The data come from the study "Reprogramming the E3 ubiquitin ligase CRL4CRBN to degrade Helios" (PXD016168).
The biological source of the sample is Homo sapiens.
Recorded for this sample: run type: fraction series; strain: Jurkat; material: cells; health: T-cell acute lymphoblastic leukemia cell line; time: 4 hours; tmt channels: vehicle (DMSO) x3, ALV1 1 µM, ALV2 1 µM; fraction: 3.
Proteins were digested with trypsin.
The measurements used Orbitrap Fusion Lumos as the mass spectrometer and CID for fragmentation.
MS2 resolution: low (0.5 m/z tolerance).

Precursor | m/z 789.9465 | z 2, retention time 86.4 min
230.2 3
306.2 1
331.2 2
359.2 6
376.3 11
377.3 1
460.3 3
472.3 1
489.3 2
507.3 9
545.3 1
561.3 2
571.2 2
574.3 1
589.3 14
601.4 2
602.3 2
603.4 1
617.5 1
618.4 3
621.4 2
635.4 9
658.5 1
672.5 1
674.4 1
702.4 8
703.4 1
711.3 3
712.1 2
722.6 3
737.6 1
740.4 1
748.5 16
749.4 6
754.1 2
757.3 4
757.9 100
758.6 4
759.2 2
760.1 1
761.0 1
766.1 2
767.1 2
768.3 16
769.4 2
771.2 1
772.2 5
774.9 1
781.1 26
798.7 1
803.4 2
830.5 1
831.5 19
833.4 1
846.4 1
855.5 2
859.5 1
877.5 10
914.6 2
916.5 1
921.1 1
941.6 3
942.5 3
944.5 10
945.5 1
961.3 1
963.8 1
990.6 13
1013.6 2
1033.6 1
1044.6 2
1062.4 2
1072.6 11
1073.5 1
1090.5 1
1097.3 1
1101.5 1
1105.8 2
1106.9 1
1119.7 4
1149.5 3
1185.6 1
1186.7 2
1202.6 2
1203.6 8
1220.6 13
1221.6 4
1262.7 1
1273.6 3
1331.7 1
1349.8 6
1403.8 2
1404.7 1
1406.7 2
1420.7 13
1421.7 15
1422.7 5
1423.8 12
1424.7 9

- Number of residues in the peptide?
  9 residues.

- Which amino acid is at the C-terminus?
  K (lysine).

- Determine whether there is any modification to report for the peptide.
  Yes, it is modified: a TMT 6/10/11-plex tag on the N-terminus and a TMT 6/10/11-plex tag on K9.

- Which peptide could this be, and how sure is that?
  (tmt)-ETELELQMK(tmt) [firm]

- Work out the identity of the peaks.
  y1 at 376.3 | y2 at 507.3 | y3 at 635.4 | y4 at 748.5 | y5 at 877.5 | y6 at 990.6 | y7 at 1119.7 | y8 at 1220.6 | b2 at 460.3 | b3 at 589.3 | b4 at 702.4 | b5 at 831.5 | b6 at 944.5 | b7 at 1072.6 | b8 at 1203.6 | y3-NH3 at 618.4 | b8-NH3 at 1186.7 | p-H2O^2 at 781.1 | y1 M+1 at 377.3 | b4 M+1 at 703.4 | y4 M+1 at 749.4 | b6 M+1 at 945.5 | b7 M+1 at 1073.5 | y8 M+1 at 1221.6